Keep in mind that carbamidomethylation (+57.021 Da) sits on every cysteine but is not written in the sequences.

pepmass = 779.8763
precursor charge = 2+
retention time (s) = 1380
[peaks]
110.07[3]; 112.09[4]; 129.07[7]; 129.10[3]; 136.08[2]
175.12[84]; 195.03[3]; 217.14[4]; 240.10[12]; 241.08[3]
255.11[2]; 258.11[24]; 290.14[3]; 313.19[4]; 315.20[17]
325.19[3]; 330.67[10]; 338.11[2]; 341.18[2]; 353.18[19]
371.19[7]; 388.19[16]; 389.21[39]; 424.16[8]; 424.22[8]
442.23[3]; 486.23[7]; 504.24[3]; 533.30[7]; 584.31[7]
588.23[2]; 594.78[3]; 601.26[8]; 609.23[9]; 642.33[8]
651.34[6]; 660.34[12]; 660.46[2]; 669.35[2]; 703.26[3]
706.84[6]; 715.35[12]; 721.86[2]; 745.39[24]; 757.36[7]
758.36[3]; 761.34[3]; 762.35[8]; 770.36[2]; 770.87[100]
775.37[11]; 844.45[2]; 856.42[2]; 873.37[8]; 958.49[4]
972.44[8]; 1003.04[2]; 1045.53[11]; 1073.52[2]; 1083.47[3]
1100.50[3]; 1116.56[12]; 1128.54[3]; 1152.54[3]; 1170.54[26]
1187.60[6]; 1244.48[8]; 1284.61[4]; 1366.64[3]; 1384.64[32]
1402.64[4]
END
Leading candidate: EQLAQVDDRDVDR
Reliability: 99%
Mods: none
Molecular formula: C62H103N21O26
Mass error: -0.2 ppm
Protein's organism: Frankia alni
Measured neutral mass: 1557.738 Da
Residues the ladder does not order: Q5-V6
Peak assignments: [(770.87, "precursor-H2O(2+)"), (175.12, "y1"), (389.21, "y3"), (1384.64, "b12"), (1170.54, "b10"), (258.11, "b2"), (353.18, "b3-H2O"), (388.19, "y6(2+)"), (240.10, "b2-H2O"), (660.34, "y5"), (715.35, "y12(2+)"), (775.37, "y6"), (873.37, "y7-NH3"), (972.44, "y8-NH3"), (642.33, "y5-H2O"), (424.22, "b4-H2O"), (371.19, "b3"), (757.36, "y6-H2O"), (486.23, "y4-H2O"), (706.84, "y12-NH3(2+)"), (313.19, "int QLA"), (1284.61, "y11-NH3"), (112.09, "R-NH3 immonium"), (442.23, "b4"), (504.24, "y4"), (290.14, "y2"), (1100.50, "y9-NH3"), (1152.54, "b10-H2O"), (1366.64, "b12-H2O"), (241.08, "b2-NH3"), (594.78, "y10(2+)"), (669.35, "b6")]

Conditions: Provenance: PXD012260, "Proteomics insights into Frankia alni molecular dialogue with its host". Derived from Frankia alni ACN14a. Sample conditions: strain: ACN14a. Digestion was done with trypsin. MS instrument: Q Exactive.